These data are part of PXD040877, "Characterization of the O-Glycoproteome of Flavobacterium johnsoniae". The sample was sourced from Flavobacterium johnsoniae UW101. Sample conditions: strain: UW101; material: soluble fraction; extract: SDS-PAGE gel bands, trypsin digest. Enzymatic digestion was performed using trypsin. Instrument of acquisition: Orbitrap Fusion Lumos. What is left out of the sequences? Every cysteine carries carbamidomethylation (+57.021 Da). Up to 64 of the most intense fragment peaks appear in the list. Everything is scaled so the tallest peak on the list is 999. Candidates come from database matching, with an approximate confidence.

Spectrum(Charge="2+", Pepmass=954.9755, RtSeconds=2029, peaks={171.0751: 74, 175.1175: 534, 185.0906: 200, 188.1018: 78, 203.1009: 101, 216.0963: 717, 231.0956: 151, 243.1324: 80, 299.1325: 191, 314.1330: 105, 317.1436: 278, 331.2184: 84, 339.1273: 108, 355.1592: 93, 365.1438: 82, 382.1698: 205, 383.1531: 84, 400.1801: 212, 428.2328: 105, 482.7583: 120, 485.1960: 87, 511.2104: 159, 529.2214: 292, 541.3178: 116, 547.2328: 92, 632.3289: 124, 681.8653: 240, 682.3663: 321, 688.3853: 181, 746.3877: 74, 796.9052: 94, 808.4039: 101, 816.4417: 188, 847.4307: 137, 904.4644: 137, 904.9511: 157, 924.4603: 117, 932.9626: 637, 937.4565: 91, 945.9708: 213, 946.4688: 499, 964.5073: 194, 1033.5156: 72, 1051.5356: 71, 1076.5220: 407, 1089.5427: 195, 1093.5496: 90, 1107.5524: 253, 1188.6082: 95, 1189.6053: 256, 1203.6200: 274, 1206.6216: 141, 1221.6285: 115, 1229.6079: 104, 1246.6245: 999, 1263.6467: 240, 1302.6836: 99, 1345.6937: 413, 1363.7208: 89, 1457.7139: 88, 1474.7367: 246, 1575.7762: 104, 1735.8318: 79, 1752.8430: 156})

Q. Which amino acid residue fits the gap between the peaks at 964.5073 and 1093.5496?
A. The difference is 129.0423, which corresponds to glutamate (E), residue mass 129.0426.

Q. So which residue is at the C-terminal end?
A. Arginine, written R.

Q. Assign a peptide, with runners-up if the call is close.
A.
  TNTTEVGLEMQFLNRR (prob. 0.99)

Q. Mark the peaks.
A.
* 1246.6245 = y10-NH3
* 216.0963 = b2
* 175.1175 = y1
* 946.4688 = precursor-NH3(2+)
* 1345.6937 = y11-NH3
* 1076.5220 = y8-NH3
* 682.3663 = y11(2+) iso1
* 529.2214 = b5-H2O
* 317.1436 = b3
* 1189.6053 = y9-NH3
* 1474.7367 = y12-NH3
* 1263.6467 = y10
* 681.8653 = y11(2+)
* 945.9708 = precursor-H2O(2+)
* 400.1801 = b4-H2O
* 185.0906 = TT-H2O internal
* 964.5073 = y7
* 299.1325 = b3-H2O
* 816.4417 = y6-NH3
* 688.3853 = y5-NH3
* 231.0956 = TE internal
* 1206.6216 = y9
* 847.4307 = y14(2+)
* 632.3289 = y10(2+)
* 541.3178 = y4-NH3
* 428.2328 = y3-NH3
* 1575.7762 = y13-NH3
* 203.1009 = TT internal
* 1188.6082 = y9-H2O
* 796.9052 = y13(2+)
* 547.2328 = b5
* 1093.5496 = y8
* 331.2184 = y2
* 243.1324 = LE internal
* 188.1018 = a2
* 746.3877 = y12(2+)

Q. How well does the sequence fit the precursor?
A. We calculate m/z 954.9834, so the error is -8.3 ppm.

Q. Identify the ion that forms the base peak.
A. The signal at m/z 1246.6245 is annotated y10-NH3: the last 10 residues (GLEMQFLNRR), charge 1+ after loss of ammonia.

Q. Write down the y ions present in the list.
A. y1, y2, y7, y8, y9, y10, y11, y12, y13 and y14.